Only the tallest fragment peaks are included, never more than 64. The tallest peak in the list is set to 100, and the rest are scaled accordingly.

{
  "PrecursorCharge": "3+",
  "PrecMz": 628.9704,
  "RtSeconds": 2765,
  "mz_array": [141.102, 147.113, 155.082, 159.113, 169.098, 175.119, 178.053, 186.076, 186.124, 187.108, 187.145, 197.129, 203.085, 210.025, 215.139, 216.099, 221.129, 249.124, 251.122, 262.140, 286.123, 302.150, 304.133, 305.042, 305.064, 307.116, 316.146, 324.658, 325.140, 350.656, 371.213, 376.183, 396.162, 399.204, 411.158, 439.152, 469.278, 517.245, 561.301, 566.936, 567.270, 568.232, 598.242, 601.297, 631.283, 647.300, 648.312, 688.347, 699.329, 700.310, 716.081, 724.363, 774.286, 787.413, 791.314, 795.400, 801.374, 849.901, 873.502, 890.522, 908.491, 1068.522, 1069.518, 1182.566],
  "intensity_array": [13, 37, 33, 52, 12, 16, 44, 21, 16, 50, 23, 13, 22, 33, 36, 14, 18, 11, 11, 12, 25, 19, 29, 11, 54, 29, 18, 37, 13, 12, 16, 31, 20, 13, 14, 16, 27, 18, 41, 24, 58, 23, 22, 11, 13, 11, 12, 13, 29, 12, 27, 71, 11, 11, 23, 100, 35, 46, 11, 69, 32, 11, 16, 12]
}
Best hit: VSPGFSQNC(cam)LAYK(cam)NDK 0.90
Molecular formula: C81H125N23O27S
Calculated mass: 1883.8836 Da
Precursor mass error: +3.1 ppm
Matched intensity: 40%
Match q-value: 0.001
Protein match: Autotaxin (Enpp2, Q9R1E6)
Residues: 658-673
Protein's organism: Mus musculus
Order taken from the database: V1-S2, G4-F5, S6-Q7
Identified fragments: 147.113 y1 | 159.113 a2 | 169.098 b2-H2O | 187.108 b2 | 262.140 y2 | 302.150 int PGF | 376.183 y3 | 517.245 int PGFSQ | 561.301 y4 | 566.936 y14³⁺ | 631.283 int PGFSQN | 647.300 y10-NH3²⁺ | 699.329 y11²⁺ | 724.363 y5 | 795.400 y6 | 801.374 y13²⁺ | 849.901 y14²⁺ | 908.491 y7 | 1068.522 y8 | 1182.566 y9

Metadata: Sample organism: Mus musculus. Proteins were subjected to digestion with trypsin. Instrument: Q Exactive HF (fragmentation by HCD).